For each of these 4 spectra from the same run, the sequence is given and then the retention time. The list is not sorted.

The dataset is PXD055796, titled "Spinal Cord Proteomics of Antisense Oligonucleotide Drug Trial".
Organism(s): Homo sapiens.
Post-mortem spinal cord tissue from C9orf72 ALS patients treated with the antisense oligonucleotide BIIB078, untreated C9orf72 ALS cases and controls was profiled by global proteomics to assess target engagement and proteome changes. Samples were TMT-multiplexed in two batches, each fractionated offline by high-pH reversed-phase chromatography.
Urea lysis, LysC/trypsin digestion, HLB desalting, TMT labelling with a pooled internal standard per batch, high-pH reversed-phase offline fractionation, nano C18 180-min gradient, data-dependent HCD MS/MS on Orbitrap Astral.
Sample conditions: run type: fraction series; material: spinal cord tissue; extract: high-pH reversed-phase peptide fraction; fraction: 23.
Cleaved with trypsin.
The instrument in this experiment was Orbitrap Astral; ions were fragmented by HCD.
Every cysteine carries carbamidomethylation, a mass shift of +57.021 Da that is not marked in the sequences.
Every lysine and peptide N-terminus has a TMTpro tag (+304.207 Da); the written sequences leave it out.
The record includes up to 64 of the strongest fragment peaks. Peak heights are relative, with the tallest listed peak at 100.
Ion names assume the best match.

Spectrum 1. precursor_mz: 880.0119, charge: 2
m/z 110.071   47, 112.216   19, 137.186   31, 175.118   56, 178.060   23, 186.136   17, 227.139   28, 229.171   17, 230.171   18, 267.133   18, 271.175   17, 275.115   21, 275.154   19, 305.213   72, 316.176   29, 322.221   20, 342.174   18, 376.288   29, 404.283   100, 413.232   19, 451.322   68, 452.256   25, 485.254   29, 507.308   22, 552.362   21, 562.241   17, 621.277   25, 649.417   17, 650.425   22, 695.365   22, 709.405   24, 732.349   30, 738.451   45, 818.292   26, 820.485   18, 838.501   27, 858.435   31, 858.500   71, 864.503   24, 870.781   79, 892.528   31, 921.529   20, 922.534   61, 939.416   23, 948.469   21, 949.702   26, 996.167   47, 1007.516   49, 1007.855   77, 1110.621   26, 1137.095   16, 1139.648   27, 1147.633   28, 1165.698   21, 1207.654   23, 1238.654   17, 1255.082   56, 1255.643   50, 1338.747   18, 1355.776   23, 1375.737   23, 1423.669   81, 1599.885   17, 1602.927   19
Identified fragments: y1 +K = 451.322; y2 +T = 552.362; y5 +PQS = 864.503; y6 +G = 921.529; b1 +V = 404.283; b3 +VF = 650.425; b5 +ST = 838.501; b9 = 1207.654; y6-H2O(2+) = 452.256; y9-H2O = 1238.654; y10-NH3 = 1338.747; b5-H2O = 820.485; a1 = 376.288; whole tag = 305.213
Possible identities:
1) VVFSTGPQSTK, 99%
RT (min): 5.8

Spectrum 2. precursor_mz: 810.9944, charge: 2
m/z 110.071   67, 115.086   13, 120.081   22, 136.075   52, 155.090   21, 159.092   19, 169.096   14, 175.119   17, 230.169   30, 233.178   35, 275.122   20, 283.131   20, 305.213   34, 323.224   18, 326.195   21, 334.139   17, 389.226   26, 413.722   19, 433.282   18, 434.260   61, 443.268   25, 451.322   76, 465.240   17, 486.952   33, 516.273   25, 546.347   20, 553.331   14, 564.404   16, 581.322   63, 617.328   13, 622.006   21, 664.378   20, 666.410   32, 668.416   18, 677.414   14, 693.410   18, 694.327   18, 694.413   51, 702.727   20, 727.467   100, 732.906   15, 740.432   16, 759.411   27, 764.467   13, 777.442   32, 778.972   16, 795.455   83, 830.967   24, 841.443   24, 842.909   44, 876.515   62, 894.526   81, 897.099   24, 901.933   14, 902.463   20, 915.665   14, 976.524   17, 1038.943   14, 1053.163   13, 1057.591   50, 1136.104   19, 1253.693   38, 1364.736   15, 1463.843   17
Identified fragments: y1 +K = 451.322; y2 +I = 564.404; y3 +Y = 727.467; b1 +E = 434.260; b2 +F = 581.322; b3 +L = 694.413; b4 +T = 795.455; b5 +V = 894.526; b6 +Y = 1057.591; b4-H2O = 777.442; b5-H2O = 876.515; a2 = 553.331; a3 = 666.410; immonium F = 120.081; immonium Y = 136.075; whole tag = 305.213
Possible identities:
1) EFLTVYIK, 99%
RT (min): 11.8

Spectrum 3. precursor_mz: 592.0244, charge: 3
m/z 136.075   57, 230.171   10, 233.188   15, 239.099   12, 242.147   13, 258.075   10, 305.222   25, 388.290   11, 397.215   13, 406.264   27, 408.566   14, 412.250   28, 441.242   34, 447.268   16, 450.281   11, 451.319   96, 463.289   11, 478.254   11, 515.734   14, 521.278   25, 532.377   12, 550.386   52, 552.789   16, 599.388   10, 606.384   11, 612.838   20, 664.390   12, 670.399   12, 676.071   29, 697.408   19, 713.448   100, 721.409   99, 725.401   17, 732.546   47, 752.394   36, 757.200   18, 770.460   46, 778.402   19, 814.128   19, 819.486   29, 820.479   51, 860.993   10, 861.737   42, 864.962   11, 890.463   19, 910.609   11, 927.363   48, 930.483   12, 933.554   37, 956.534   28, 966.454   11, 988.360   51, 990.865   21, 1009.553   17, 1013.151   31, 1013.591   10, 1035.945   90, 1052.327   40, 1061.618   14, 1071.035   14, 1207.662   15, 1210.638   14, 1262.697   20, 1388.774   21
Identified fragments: y1 +K = 451.319; y2 +V = 550.386; y3 +Y = 713.448; b1 +T = 406.264; b3 +LS = 606.384; b4 +D = 721.409; b5 +V = 820.479; b6 +L = 933.554; b7 +Q = 1061.618; y2-H2O = 532.377; b8-NH3 = 1207.662; immonium Y = 136.075
Possible identities:
1) TLSDVLQYVK, 99%
RT (min): 13.0

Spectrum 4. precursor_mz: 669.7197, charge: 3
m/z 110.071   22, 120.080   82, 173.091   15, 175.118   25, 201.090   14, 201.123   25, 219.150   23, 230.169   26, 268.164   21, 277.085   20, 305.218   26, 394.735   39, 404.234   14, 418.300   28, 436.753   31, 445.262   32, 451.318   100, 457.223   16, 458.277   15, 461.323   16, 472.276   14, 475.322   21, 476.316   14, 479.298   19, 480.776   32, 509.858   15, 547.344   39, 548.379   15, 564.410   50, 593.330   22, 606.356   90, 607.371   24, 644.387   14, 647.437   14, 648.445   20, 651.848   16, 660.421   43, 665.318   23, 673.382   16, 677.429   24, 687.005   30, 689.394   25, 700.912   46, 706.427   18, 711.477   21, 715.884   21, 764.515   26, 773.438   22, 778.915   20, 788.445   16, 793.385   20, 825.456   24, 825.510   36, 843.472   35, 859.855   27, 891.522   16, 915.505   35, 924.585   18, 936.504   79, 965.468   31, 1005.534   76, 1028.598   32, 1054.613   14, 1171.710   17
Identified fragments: y1 +K = 451.318; y2 +L = 564.410; y3 +F = 711.477; y4 +N = 825.510; y5 +V = 924.585; b1 +L = 418.300; b2 +E = 547.344; b3 +I = 660.421; b5 +M(+15.99)E = 936.504; y6-NH3 = 1054.613; immonium F = 120.080
Possible identities:
1) LEIM(+15.99)EFVNFLK, 99%
RT (min): 15.4